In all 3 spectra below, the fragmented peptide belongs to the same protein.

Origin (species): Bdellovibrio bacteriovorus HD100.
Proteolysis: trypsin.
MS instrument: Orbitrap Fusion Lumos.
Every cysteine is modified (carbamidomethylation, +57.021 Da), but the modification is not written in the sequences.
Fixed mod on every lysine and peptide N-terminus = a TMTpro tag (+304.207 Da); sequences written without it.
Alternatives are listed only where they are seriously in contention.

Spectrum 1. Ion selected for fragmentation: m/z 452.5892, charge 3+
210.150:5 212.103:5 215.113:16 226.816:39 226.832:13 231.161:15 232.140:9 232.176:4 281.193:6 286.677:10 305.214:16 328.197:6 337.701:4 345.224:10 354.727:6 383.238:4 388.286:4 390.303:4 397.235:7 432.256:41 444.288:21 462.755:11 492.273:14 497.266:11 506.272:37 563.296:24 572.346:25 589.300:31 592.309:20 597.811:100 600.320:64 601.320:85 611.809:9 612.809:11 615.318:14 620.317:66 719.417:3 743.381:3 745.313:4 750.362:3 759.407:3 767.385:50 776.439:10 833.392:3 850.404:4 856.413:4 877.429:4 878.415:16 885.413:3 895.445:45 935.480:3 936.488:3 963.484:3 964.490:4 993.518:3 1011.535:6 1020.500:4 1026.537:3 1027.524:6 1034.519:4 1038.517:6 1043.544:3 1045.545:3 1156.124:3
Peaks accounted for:
y2 +GR	232.140
y3 +I	345.224
y4 +S	432.256
y5 +M	563.296
y6 +G	620.317
y7 +F	767.385
y8 +Q	895.445
b1²⁺ +R	231.161
b4²⁺ +QFG	397.235
b5²⁺ +M	462.755
b6 +S	1011.535
b6²⁺	506.272
y2-NH3	215.113
y3-NH3	328.197
y7-NH3	750.362
y8-H2O	877.429
y8-NH3	878.415
b2-NH3	572.346
b2-NH3²⁺	286.677
b3-NH3	719.417
b4-NH3	776.439
b6-H2O	993.518
b6-H2O²⁺	497.266
whole tag	305.214
First choice: RQFGMSIGR - 99%

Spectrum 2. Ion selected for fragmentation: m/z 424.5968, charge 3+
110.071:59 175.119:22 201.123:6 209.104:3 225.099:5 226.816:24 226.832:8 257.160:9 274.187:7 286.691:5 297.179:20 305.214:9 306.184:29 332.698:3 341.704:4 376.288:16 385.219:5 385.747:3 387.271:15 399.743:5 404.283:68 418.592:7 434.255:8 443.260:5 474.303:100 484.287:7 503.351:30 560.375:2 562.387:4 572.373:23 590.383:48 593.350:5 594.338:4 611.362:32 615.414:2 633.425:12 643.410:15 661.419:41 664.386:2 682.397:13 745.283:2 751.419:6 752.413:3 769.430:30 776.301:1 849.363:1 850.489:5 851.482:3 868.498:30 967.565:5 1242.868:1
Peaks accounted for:
y1 +R	175.119
y2 +V	274.187
y3 +L	387.271
y4 +S	474.303
y5 +H	611.362
y5²⁺	306.184
y6 +A	682.397
y6²⁺	341.704
y7 +S	769.430
y7²⁺	385.219
y8 +V	868.498
b1 +V	404.283
b2 +V	503.351
b3 +S	590.383
b4 +A	661.419
b5²⁺ +H	399.743
b6²⁺ +S	443.260
y2-NH3	257.160
y5-H2O	593.350
y5-NH3	594.338
y5-H2O²⁺	297.179
y6-H2O	664.386
y6-H2O²⁺	332.698
y7-H2O	751.419
y8-H2O	850.489
b3-H2O	572.373
b4-H2O	643.410
b6-H2O²⁺	434.255
a1	376.288
a3	562.387
a4	633.425
p-H2O³⁺	418.592
int SL	201.123
int AH	209.104
int HS	225.099
imm. H	110.071
whole tag	305.214
First choice: VVSAHSLVR - 99%

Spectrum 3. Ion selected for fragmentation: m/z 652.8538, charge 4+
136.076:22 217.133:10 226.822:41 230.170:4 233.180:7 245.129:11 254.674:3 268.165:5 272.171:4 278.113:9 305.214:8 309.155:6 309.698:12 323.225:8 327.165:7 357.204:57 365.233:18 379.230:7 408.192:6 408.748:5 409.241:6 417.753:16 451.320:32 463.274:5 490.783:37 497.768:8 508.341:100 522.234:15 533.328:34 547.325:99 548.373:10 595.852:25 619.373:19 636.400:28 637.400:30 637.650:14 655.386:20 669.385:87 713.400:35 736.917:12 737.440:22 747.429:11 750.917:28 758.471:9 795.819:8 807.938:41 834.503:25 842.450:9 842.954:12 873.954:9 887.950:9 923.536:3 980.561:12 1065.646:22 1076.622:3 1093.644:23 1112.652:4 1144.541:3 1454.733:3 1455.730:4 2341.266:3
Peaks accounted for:
y1 +K	451.320
y2 +G	508.341
y2²⁺	254.674
y3 +Q	636.400
y4 +T	737.440
y5 +P	834.503
y5²⁺	417.753
y6²⁺ +C	497.768
b3 +RHD	713.400
b3²⁺	357.204
b5 +PL	923.536
b6 +G	980.561
b6²⁺	490.783
b7 +I	1093.644
b7²⁺	547.325
b8²⁺ +P	595.852
b9²⁺ +F	669.385
b10²⁺ +Y	750.917
b11²⁺ +N	807.938
b12²⁺ +C	887.950
y3-NH3	619.373
y5-H2O²⁺	408.748
y5-NH3²⁺	409.241
b7-NH3	1076.622
a7	1065.646
int PF-CO	217.133
int PF	245.129
int PLG	268.165
int YN	278.113
int PTQ-H2O	309.155
int PTQ	327.165
int PFY	408.192
int PFYN	522.234
imm. Y	136.076
whole tag	305.214
First choice: RHDPLGIPFYNCPTQGK - 99%

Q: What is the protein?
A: Acyl-coenzyme A dehydrogenase (Bd2174, Q6ML47).

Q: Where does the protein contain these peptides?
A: RHDPLGIPFYNCPTQGK (335-351), VVSAHSLVR (401-409), RQFGMSIGR (410-418).

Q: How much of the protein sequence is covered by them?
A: 4%, that is 35 of 816 residues.